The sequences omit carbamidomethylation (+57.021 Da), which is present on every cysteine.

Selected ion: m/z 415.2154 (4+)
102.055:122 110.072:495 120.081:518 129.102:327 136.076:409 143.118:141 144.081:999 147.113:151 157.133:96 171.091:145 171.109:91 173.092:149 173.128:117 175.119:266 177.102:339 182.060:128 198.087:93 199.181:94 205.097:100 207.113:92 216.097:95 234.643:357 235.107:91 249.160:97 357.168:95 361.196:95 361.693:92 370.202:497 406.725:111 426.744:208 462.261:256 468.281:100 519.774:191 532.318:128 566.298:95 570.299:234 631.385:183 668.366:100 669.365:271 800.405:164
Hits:
1. GFNTVTDAIGVDHRR (0.99)
Calculated monoisotopic mass: 1656.8332 Da; Mass error: -0.4 ppm; Share of listed intensity explained: 46%; Bonds covered: 8 of 14; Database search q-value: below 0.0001; Neutral mass: 1656.832 Da
Labelled peaks:
y1 175.119
y3 468.281
y3²⁺ 234.643
y6²⁺ 370.202
y7²⁺ 426.744
y8²⁺ 462.261
y9²⁺ 519.774
y10²⁺ 570.299
b2 205.097
y6-H2O²⁺ 361.196
a2 177.102
internal NT-H2O 198.087
internal NT 216.097
imm H 110.072
imm F 120.081

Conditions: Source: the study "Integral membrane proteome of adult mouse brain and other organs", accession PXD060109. The sample is from Mus musculus. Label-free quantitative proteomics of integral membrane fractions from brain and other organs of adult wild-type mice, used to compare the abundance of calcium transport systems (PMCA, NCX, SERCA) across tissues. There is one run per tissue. The sample: genotype: wild type; material: skeletal muscle; extract: integral membrane fraction (carbonate-extracted); time: adult. The proteins had been digested by trypsin.